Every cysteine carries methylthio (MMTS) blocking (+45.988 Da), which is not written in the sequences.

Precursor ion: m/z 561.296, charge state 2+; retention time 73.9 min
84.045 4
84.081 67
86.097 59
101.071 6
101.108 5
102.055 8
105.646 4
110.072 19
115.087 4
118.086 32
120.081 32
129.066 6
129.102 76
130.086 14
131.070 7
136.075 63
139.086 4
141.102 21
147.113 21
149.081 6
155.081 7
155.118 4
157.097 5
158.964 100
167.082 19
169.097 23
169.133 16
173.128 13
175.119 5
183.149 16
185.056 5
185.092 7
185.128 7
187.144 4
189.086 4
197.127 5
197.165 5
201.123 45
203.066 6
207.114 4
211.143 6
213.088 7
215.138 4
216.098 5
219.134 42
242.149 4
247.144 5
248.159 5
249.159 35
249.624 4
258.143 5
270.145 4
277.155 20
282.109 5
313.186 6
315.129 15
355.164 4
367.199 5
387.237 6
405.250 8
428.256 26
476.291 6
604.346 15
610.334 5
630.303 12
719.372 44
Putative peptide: KYLAGADPSTV
Confidence: 99%
Modified residues: none
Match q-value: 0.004
From protein: FACT complex subunit SPT16 (SUPT16H, Q9Y5B9)
Protein positions: 229-239
Specificity: one end was not made by the enzyme
Fragment ions:
84.081  immonium K-NH3
136.075  immonium Y
86.097  immonium L/I
201.123  y2-H2O
719.372  b7
219.134  y2
118.086  y1
604.346  b6
315.129  internal AGAD
405.250  b3
313.186  internal LAGA
476.291  b4
387.237  b3-H2O
101.108  a1
242.149  internal LAG

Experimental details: Source species: Homo sapiens. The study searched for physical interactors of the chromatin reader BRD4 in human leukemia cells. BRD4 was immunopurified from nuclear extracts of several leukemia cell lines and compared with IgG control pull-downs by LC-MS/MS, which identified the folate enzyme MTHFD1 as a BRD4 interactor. Experimental condition: material: nuclear extract of leukemia cells; treatment: anti-BRD4 pull-down; extract: BRD4 immunopurification, on-bead digest. Digestion protease: trypsin. Run on Q Exactive, fragmented with HCD.